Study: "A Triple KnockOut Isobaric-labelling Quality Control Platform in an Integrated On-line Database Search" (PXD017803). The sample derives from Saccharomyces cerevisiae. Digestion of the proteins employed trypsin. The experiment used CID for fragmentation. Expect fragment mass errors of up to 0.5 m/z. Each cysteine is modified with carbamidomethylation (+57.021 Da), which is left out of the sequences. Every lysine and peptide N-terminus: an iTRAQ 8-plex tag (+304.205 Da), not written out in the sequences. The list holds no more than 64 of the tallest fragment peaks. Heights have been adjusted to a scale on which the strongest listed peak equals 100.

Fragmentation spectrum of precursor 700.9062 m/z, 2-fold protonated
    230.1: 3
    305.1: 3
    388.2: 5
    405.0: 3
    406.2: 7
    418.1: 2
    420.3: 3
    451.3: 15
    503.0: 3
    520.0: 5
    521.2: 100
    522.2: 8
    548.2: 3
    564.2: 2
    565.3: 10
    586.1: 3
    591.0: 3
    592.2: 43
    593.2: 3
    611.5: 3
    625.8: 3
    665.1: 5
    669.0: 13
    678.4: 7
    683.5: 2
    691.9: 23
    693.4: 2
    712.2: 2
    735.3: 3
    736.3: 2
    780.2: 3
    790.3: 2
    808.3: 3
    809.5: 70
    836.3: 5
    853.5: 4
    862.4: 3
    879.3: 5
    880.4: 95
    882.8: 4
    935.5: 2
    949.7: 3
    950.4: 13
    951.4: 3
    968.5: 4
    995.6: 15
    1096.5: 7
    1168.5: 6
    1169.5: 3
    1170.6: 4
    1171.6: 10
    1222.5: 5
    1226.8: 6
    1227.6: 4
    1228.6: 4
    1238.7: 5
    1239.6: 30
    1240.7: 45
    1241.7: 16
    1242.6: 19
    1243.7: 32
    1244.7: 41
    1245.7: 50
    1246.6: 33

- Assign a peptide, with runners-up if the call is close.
  TDAPFNK 0.99

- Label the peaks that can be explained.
  m/z 451.3: y1
m/z 565.3: y2
m/z 809.5: y4
m/z 880.4: y5
m/z 995.6: y6
m/z 406.2: b1
m/z 521.2: b2
m/z 592.2: b3
m/z 836.3: b5
m/z 950.4: b6
m/z 548.2: y2-NH3
m/z 862.4: y5-H2O
m/z 691.9: parent-H2O^2
m/z 522.2: b2 isotope
m/z 593.2: b3 isotope
m/z 951.4: b6 isotope